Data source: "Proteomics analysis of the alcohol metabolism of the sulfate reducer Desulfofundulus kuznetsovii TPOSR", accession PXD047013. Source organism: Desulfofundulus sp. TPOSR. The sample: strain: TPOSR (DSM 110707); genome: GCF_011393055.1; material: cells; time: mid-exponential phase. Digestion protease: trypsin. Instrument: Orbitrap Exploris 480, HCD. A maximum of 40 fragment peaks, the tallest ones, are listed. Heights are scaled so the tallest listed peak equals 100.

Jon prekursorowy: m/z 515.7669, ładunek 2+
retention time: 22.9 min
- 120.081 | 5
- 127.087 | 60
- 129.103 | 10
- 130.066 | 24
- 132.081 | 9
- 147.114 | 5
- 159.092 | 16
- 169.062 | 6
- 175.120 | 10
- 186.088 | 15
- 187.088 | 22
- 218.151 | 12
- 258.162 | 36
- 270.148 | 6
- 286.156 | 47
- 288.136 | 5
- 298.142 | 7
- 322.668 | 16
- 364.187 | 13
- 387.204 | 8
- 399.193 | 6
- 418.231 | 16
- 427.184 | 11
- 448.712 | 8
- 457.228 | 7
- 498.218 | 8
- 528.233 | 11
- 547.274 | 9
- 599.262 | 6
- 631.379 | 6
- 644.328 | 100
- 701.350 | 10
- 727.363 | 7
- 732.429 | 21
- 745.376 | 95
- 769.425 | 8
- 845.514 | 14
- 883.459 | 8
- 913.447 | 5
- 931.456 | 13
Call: VWTPEAEAK (0.99)
Explained intensity: 64%
Precursor neutral mass: 1029.519 Da
Peptide ends: one end was not made by the enzyme
Fragment assignments:
ion	m/z
y1	147.114
y2	218.151
y4	418.231
y5	547.274
y6	644.328
y6^2+	322.668
y7	745.376
y8	931.456
b2	286.156
b3	387.204
y1-H2O	129.103
y7-H2O	727.363
y7-H2O^2+	364.187
y8-H2O	913.447
y8-H2O^2+	457.228
a2	258.162
int(WT)	288.136
int(PEA)	298.142
int(PEAE)	427.184
int(PEAEA)	498.218
W immonium	159.092